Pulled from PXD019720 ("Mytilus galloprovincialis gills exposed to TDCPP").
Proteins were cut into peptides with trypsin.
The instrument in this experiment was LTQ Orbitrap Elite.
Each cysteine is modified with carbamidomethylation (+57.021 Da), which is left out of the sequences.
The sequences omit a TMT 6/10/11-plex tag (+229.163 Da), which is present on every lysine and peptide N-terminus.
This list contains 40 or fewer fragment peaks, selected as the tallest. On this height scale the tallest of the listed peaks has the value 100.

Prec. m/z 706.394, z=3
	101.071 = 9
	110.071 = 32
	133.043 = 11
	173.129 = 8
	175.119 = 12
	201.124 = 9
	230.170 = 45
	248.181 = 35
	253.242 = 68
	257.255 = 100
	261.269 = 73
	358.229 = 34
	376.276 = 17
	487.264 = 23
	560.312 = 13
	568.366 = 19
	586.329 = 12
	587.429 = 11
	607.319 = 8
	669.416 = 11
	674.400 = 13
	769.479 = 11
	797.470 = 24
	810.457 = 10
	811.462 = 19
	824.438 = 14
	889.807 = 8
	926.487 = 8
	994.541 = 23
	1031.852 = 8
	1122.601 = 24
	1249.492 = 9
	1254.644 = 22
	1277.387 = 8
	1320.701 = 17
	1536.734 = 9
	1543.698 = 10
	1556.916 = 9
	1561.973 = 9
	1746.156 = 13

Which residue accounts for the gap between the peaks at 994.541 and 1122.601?
A difference of 128.060 is observed; it matches glutamine (Q), residue mass 128.059.

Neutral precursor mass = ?
2116.160 Da, i.e. (m/z − 1.00728) × 3.

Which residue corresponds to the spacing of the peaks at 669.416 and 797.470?
The match is glutamine (Q): gap 128.054, residue mass 128.059.

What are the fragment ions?
175.12	y1 +R
487.26	y4 +PQS
586.33	y5 +V
824.44	y7 +TH
994.54	y9 +GI
1122.60	y10 +Q
1320.70	y12 +PT
358.23	b1 +Q
568.37	b3 +PI
669.42	b4 +T
797.47	b5 +Q
769.48	a5
101.07	Q immonium
110.07	H immonium
230.17	cleaved tag

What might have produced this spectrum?
QPITQPTQGITHVPQSR (prob. 99%)

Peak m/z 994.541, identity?
The peak at m/z 994.541 comes from y9, that is, the last 9 residues (GITHVPQSR), charge 1+.

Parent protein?
Protein daughter of sevenless (MGAL_10B070394, A0A8B6FMM4), residues 171 to 187.

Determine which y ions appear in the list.
y1, y4, y5, y7, y9, y10 and y12.

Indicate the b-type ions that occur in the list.
b1, b3, b4 and b5.